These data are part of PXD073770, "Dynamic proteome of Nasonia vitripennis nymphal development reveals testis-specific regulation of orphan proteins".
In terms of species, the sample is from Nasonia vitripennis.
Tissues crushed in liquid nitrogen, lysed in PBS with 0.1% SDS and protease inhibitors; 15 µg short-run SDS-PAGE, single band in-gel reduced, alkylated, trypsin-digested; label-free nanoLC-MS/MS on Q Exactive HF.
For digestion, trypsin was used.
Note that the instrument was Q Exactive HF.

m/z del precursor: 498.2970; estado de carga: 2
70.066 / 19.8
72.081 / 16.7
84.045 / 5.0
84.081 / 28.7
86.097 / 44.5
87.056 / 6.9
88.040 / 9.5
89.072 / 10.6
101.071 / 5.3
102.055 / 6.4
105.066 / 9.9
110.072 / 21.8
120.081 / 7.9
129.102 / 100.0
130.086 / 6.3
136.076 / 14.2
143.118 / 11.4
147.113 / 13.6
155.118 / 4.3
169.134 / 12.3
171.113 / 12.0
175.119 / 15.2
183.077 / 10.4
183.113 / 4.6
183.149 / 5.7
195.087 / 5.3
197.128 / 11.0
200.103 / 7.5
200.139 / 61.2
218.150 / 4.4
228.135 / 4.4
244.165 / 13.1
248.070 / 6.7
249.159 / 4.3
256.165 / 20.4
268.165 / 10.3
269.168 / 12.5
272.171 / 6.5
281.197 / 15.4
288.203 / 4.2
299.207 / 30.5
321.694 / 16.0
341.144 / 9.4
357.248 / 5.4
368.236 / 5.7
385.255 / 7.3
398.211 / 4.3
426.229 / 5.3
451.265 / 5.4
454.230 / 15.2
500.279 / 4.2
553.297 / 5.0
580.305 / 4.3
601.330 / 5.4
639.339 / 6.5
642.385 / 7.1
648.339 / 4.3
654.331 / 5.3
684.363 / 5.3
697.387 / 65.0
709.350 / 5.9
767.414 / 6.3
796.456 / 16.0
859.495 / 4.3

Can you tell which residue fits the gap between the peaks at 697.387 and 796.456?
The spacing comes out at 99.069. That corresponds to valine (V), residue mass 99.068.

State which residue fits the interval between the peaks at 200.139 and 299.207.
The two peaks differ by 99.068; this matches valine (V), residue mass 99.068.

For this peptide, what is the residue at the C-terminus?
Lysine, K.

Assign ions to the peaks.
147.113 y1 +K, 244.165 y2 +P, 357.248 y3 +L, 697.387 y6 +PQD, 796.456 y7 +V, 200.139 b2 +AK, 299.207 b3 +V, 639.339 b6 +PQD, 129.102 y1-H2O, 130.086 y1-NH3, 183.113 b2-NH3, 281.197 b3-H2O, 341.144 PQD internal, 454.230 PQDL internal, 70.066 Imm-P, 72.081 Imm-V, 84.045 Imm-Q-NH3, 84.081 Imm-K-NH3, 86.097 Imm-L/I, 88.040 Imm-D, 101.071 Imm-Q

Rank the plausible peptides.
AKVPQDLPK (confidence 0.99)